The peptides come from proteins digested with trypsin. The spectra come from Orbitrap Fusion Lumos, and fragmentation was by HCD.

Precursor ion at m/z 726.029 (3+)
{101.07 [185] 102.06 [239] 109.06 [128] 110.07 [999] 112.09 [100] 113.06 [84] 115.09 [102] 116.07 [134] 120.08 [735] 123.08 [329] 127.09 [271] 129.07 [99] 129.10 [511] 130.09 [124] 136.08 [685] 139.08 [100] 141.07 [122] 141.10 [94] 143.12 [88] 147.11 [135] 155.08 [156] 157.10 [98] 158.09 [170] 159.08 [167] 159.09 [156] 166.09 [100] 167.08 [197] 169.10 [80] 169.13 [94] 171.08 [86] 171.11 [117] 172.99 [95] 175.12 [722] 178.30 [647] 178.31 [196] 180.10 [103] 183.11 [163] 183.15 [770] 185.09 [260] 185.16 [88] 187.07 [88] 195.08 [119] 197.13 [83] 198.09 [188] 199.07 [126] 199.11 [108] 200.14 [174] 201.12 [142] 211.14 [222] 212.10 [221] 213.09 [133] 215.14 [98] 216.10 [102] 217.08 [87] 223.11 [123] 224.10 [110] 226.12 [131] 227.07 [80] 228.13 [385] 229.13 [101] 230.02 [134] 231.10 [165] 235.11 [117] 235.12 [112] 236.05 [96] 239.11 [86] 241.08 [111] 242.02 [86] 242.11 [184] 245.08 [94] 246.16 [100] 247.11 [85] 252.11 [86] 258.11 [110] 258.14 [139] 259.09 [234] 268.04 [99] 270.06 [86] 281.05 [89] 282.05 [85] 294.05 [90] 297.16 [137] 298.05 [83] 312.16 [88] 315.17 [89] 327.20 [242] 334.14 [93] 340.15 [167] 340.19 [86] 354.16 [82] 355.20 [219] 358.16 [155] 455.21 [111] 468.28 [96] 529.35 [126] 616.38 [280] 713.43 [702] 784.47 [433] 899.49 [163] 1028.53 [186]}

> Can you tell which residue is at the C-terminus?
R, that is, arginine.

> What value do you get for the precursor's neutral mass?
The calculation (m/z − 1.00728) × 3 returns 2175.065 Da.

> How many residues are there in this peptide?
The peptide has 20 residues.

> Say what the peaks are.
175.12 y1 +R, 246.16 y2 +A, 529.35 y5 +GLI, 616.38 y6 +S, 713.43 y7 +P, 784.47 y8 +A, 899.49 y9 +D, 1028.53 y10 +E, 259.09 b2 +EE, 358.16 b3 +V, 158.09 y1-NH3, 229.13 y2-NH3, 241.08 b2-H2O, 340.15 b3-H2O, 102.06 a1, 231.10 a2, 224.10 int PSG-H2O, 242.11 int PSG, 258.14 int SGL, 297.16 int VQS-H2O, 315.17 int VQS, 340.19 int PIE, 355.20 int PSGL, 455.21 int PIED, 468.28 int PSGLI, 101.07 imm. Q, 112.09 imm. R-NH3, 136.08 imm. Y

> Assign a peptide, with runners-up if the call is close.
EEVQSYTTPIEDAPSGLIAR (0.99)

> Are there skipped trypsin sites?
There are none.